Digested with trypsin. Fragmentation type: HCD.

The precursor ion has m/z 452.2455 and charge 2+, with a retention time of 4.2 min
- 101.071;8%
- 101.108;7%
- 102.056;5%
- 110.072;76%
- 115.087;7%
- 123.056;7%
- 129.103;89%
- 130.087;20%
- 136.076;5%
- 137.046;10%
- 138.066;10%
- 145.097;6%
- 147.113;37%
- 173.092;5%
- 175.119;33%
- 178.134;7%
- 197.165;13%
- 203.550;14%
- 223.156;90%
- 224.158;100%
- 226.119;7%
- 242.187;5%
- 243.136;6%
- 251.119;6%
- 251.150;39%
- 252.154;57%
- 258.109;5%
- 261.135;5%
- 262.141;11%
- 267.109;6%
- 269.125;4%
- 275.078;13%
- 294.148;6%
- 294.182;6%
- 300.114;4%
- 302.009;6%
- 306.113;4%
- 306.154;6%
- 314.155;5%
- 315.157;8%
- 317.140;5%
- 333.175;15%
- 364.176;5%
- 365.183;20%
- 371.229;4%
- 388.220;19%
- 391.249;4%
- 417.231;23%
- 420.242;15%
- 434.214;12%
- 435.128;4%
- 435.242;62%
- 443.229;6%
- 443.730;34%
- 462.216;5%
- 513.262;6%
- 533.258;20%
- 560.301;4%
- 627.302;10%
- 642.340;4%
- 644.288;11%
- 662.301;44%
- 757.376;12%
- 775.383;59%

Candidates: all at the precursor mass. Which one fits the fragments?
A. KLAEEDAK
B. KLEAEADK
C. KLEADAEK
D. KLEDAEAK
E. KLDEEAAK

Option B.

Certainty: firm, 99%
Assignments:
147.113: y(1)
262.141: y(2)
333.175: y(3)
462.216: y(4)
533.258: y(5)
662.301: y(6)
775.383: y(7)
242.187: b(2)
371.229: b(3)
642.340: b(6)
757.376: b(7)
129.103: y(1)-H2O
130.087: y(1)-NH3
644.288: y(6)-H2O
101.108: a(1)
443.730: precursor-NH3(2+)
102.056: E immonium